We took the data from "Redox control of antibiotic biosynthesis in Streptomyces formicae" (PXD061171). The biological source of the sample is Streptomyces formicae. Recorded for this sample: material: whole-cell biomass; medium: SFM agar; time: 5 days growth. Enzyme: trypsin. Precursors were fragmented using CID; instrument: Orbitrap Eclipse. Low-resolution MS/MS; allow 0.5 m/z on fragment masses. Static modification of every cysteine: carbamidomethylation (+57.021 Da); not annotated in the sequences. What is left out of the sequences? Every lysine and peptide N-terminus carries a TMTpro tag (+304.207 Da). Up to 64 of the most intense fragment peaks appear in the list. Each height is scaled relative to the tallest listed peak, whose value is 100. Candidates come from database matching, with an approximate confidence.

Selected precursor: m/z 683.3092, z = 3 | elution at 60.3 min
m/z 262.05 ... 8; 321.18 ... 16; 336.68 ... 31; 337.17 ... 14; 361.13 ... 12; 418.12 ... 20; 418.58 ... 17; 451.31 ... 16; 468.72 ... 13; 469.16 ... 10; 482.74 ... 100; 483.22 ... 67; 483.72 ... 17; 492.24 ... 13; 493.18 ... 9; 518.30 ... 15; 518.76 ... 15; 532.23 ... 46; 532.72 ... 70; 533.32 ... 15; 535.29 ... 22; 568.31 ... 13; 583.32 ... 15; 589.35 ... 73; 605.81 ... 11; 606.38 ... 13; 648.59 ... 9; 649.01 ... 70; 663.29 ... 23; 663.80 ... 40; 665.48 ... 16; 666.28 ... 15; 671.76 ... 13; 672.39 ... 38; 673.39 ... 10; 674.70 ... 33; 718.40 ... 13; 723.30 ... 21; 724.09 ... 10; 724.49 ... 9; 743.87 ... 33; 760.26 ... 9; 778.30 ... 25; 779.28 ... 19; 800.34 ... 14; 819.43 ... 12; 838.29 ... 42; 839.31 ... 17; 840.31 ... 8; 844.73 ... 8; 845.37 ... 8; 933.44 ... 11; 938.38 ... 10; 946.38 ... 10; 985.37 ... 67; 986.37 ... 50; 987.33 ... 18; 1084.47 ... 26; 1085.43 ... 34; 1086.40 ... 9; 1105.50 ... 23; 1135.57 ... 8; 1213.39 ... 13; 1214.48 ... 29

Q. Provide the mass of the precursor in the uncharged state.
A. The value is 2046.906 Da, the product of (m/z − 1.00728) and 3.

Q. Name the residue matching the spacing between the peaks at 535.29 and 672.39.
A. Gap 137.10: histidine (H), residue mass 137.06.

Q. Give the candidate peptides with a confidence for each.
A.
1) TEHYEVFDCAMGER 99%

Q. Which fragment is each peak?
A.
* 482.74 = b5++
* 532.72 = b6++
* 985.37 = y8+
* 986.37 = y8+ M+1
* 838.29 = y7+
* 663.80 = b8++
* 672.39 = b3+
* 336.68 = b3++
* 1084.47 = y9+
* 535.29 = b2+
* 723.30 = y6+
* 418.12 = b4++
* 839.31 = y7+ M+1
* 1213.39 = y10+
* 492.24 = y4+
* 361.13 = y3+
* 605.81 = b7++
* 673.39 = b3+ M+1

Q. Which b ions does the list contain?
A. b2, b3, b4, b5, b6, b7 and b8.